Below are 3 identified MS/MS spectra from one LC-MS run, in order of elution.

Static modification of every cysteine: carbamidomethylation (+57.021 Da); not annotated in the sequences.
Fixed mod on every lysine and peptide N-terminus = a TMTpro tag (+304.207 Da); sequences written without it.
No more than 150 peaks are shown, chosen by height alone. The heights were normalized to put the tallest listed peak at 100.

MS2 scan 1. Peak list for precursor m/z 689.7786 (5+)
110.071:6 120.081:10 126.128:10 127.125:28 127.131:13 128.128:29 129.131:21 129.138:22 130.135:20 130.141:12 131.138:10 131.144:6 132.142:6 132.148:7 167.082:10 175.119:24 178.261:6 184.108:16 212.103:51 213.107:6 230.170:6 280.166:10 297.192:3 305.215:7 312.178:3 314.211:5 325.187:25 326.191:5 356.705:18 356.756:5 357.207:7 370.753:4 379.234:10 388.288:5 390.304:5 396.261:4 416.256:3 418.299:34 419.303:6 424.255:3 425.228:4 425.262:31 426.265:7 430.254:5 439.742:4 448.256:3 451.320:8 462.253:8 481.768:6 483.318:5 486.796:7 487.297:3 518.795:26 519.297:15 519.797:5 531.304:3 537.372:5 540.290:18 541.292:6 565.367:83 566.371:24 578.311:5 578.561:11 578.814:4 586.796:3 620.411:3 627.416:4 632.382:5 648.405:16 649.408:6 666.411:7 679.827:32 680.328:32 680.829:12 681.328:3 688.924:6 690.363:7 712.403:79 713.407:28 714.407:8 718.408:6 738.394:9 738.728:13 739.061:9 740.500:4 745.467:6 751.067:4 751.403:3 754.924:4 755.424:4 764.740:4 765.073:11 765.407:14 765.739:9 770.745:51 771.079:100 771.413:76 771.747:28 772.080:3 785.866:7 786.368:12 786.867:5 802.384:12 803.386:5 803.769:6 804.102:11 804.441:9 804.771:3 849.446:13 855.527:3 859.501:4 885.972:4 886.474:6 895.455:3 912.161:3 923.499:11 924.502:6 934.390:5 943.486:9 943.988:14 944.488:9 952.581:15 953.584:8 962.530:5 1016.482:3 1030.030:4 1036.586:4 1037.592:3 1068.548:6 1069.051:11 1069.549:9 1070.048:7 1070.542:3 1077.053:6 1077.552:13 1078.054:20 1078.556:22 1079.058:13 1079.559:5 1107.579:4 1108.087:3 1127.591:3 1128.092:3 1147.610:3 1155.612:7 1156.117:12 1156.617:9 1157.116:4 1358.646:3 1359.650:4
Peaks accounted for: 175.12 -> y1 +R, 312.18 -> y2 +H, 425.26 -> y3 +I, 540.29 -> y4 +D, 802.38 -> y6 +FD, 1016.48 -> y8 +VD, 586.80 -> y9^2+ +R, 1358.65 -> y11 +GE, 679.83 -> y11^2+, 785.87 -> y13^2+ +PD, 738.39 -> y16^3+ +PKI, 1155.61 -> y17^2+ +P, 770.75 -> y17^3+, 803.77 -> y18^3+ +V, 418.30 -> b1 +L, 565.37 -> b2 +F, 712.40 -> b3 +M[Oxidation], 923.50 -> b5 +PN, 1036.59 -> b6 +L, 648.41 -> b3-CH4SO, 859.50 -> b5-CH4SO, 390.30 -> a1, 537.37 -> a2, 325.19 -> int PNL, 424.26 -> int PNLV, 627.42 -> int PPK, 740.50 -> int PPKI, 855.53 -> int PKIPD, 952.58 -> int PPKIPD, 110.07 -> imm. H, 120.08 -> imm. F, 305.22 -> intact tag, 126.13 -> tag reporter, 127.13 -> tag reporter, 127.13 -> tag reporter, 128.13 -> tag reporter, 129.13 -> tag reporter, 129.14 -> tag reporter, 130.14 -> tag reporter, 130.14 -> tag reporter, 131.14 -> tag reporter, 131.14 -> tag reporter, 132.14 -> tag reporter, 132.15 -> tag reporter, 326.19 -> int PNL M+1, 419.30 -> b1 M+1, 426.27 -> y3 M+1, 541.29 -> y4 M+1, 566.37 -> b2 M+1, 649.41 -> b3-CH4SO M+1, 680.33 -> y11^2+ M+1, 680.83 -> y11^2+ M+2, 681.33 -> y11^2+ M+3, 713.41 -> b3 M+1, 714.41 -> b3 M+2, 738.73 -> y16^3+ M+1, 739.06 -> y16^3+ M+2, 771.08 -> y17^3+ M+1, 771.41 -> y17^3+ M+2, 771.75 -> y17^3+ M+3, 786.37 -> y13^2+ M+1, 786.87 -> y13^2+ M+2, 803.39 -> y6 M+1, 804.10 -> y18^3+ M+1, 804.44 -> y18^3+ M+2, 804.77 -> y18^3+ M+3, 924.50 -> b5 M+1, 953.58 -> int PPKIPD M+1, 1037.59 -> b6 M+1, 1156.12 -> y17^2+ M+1, 1156.62 -> y17^2+ M+2, 1157.12 -> y17^2+ M+3, 1359.65 -> y11 M+1
Suggested sequence: LFM[Oxidation]PNLVPPKIPDGERVDFDDIHR
Certainty: 99%
Mods: oxidation on M3
Order not fixed by the main ion series: P4-N5, P9-I11, P12-D13, G14-E15, V17-D18, F19-D20

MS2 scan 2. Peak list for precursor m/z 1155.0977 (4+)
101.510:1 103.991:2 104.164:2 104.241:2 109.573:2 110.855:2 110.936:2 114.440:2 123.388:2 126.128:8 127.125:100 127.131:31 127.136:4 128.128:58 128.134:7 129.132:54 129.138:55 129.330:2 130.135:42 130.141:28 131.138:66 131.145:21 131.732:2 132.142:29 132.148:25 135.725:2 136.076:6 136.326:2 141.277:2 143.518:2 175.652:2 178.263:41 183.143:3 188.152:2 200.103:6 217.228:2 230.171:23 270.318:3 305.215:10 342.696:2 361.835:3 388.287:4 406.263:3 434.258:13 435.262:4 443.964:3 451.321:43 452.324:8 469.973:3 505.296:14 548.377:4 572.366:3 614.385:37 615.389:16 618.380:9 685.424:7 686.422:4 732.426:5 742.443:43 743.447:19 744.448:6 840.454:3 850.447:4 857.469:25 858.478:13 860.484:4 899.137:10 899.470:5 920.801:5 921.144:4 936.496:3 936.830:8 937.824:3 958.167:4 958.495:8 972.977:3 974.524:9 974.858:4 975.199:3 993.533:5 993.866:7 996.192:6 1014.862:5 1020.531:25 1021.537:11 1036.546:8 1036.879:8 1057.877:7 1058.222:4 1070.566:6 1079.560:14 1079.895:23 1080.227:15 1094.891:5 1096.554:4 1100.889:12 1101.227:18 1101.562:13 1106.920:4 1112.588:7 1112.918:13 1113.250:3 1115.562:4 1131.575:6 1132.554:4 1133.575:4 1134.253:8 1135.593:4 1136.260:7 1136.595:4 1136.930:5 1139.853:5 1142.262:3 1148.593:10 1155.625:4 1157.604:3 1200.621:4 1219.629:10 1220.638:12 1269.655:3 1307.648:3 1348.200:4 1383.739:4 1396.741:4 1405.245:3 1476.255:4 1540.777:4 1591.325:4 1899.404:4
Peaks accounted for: 451.32 -> y1 +K, 614.39 -> y2 +Y, 685.42 -> y3 +A, 742.44 -> y4 +G, 857.47 -> y5 +D, 1020.53 -> y6 +Y, 1148.59 -> y7 +Q, 1219.63 -> y8 +A, 434.26 -> b1 +E, 505.30 -> b2 +A, 618.38 -> b3 +I, 732.43 -> b4 +N, 860.48 -> b5 +Q, 1133.58 -> b24^3+, 1131.58 -> y7-NH3, 1115.56 -> b8-CH4SO, 406.26 -> a1, 200.10 -> int AQ, 136.08 -> imm. Y, 305.22 -> intact tag, 126.13 -> tag reporter, 127.13 -> tag reporter, 127.13 -> tag reporter, 127.14 -> tag reporter, 128.13 -> tag reporter, 128.13 -> tag reporter, 129.13 -> tag reporter, 129.14 -> tag reporter, 130.14 -> tag reporter, 130.14 -> tag reporter, 131.14 -> tag reporter, 131.15 -> tag reporter, 132.14 -> tag reporter, 132.15 -> tag reporter, 435.26 -> b1 M+1, 452.32 -> y1 M+1, 615.39 -> y2 M+1, 686.42 -> y3 M+1, 743.45 -> y4 M+1, 744.45 -> y4 M+2, 858.48 -> y5 M+1, 1021.54 -> y6 M+1, 1220.64 -> y8 M+1
Suggested sequence: EAINQGM[Oxidation]DEELERDEKVFLLGEEVAQYDGAYK
Certainty: 90%
Mods: oxidation on M7
Order not fixed by the main ion series: G6-V24

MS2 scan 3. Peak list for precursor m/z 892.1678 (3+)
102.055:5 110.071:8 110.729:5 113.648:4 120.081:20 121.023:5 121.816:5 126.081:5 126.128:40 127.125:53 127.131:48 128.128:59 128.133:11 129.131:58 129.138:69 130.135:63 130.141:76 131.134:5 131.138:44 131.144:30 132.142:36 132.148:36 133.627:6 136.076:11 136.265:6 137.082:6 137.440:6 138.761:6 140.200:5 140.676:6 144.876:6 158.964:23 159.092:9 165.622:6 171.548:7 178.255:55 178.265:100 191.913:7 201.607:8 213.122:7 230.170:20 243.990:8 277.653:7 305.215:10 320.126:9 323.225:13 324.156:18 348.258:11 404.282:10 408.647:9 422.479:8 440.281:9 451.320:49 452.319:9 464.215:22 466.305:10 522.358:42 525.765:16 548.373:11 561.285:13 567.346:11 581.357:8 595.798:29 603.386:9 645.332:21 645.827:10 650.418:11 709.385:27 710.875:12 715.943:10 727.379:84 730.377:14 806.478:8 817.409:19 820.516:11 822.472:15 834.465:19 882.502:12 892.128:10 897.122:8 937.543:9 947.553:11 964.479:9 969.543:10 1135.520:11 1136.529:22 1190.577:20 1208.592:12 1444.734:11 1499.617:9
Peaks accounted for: 451.32 -> y1 +K, 522.36 -> y2 +A, 650.42 -> y3 +Q, 820.52 -> y5 +AV, 404.28 -> b1 +V, 567.35 -> b2 +Y, 727.38 -> b3 +C, 1208.59 -> b8, 1190.58 -> b8-H2O, 324.16 -> int PPE, 102.06 -> imm. E, 136.08 -> imm. Y, 305.22 -> intact tag, 126.13 -> tag reporter, 127.13 -> tag reporter, 127.13 -> tag reporter, 128.13 -> tag reporter, 128.13 -> tag reporter, 129.13 -> tag reporter, 129.14 -> tag reporter, 130.14 -> tag reporter, 130.14 -> tag reporter, 131.13 -> tag reporter, 131.14 -> tag reporter, 131.14 -> tag reporter, 132.14 -> tag reporter, 132.15 -> tag reporter, 452.32 -> y1 M+1
Suggested sequence: VYCPPEASVLLASYAVQAK
Certainty: 90%
Mods: only the fixed ones
Order not fixed by the main ion series: P4-S8, V9-Y14, A15-V16

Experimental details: Sample organism: Mus musculus. Recorded for this sample: material: heart. Digestion of the proteins employed trypsin. Instrument and fragmentation method: Orbitrap Fusion Lumos, HCD.